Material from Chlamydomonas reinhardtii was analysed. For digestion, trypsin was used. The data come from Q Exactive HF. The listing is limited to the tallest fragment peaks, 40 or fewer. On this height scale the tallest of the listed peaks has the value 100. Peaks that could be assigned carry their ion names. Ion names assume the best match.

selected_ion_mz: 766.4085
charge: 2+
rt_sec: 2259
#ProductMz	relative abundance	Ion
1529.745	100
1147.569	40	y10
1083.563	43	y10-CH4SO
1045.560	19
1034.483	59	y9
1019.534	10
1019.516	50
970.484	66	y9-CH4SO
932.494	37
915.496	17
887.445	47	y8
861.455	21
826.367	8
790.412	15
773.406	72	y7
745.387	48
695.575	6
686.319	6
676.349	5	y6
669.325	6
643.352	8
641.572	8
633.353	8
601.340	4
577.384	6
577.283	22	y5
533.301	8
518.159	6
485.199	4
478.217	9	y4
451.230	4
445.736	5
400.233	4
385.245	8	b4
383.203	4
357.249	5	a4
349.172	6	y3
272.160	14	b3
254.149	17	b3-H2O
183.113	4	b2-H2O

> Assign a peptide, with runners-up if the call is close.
{"LSALIM(+15.99)NPVVESDK": "99%"}

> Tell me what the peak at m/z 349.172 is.
The peak at m/z 349.172 is the ion y3, which here means the last 3 residues (SDK), charge 1+.

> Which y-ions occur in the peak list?
y3, y4, y5, y6, y7, y8, y9 and y10.

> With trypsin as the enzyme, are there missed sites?
None.